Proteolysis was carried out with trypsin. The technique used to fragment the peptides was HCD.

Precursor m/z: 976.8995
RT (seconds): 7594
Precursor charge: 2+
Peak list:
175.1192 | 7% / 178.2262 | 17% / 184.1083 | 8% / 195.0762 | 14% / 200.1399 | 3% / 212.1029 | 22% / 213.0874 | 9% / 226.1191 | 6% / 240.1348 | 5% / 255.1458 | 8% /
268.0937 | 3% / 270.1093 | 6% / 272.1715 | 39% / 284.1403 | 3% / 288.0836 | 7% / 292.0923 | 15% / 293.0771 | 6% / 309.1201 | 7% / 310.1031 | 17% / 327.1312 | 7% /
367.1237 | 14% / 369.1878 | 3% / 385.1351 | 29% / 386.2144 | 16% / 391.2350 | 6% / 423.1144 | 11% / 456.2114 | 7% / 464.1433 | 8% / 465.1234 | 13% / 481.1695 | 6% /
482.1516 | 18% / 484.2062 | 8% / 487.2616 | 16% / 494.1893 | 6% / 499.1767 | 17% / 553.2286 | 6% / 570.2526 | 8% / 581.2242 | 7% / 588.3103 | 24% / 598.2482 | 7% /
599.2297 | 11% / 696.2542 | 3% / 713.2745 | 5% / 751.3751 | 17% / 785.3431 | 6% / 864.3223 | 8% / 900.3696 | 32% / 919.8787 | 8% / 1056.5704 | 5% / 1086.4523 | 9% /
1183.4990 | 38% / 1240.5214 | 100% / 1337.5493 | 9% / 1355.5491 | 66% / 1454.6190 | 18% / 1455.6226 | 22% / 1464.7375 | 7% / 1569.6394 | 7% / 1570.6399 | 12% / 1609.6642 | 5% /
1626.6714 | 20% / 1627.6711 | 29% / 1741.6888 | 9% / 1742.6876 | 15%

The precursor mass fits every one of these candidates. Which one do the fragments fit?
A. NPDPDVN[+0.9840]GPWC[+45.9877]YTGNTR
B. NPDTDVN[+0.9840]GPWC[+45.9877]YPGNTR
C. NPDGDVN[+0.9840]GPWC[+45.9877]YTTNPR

Option C, NPDGDVN[+0.9840]GPWC[+45.9877]YTTNPR.

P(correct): 99%
What each peak is:
  175.1192 y1
  184.1083 a2
  195.0762 b2-NH3
  212.1029 b2
  213.0874 int(PD)
  255.1458 y2-NH3
  270.1093 int(PDG)
  272.1715 y2
  284.1403 int(PW)
  288.0836 int(DGD)
  309.1201 b3-H2O
  310.1031 b3-NH3
  327.1312 b3
  367.1237 b4-NH3
  369.1878 y3-NH3
  385.1351 int(PDGD)
  386.2144 y3
  481.1695 b5-H2O
  482.1516 b5-NH3
  484.2062 int(PDGDV)
  487.2616 y4
  499.1767 b5
  570.2526 a6
  581.2242 b6-NH3
  588.3103 y5
  598.2482 b6
  599.2297 int(PDGDVN[+0.9840])
  696.2542 b7-NH3
  713.2745 b7
  751.3751 y6
  900.3696 y7
  919.8787 y16 2+
  1086.4523 y8
  1183.4990 y9
  1240.5214 y10
  1337.5493 y11-H2O
  1355.5491 y11
  1454.6190 y12
  1455.6226 y12 iso1
  1569.6394 y13
  1570.6399 y13 iso1
  1626.6714 y14
  1627.6711 y14 iso1
  1741.6888 y15
  1742.6876 y15 iso1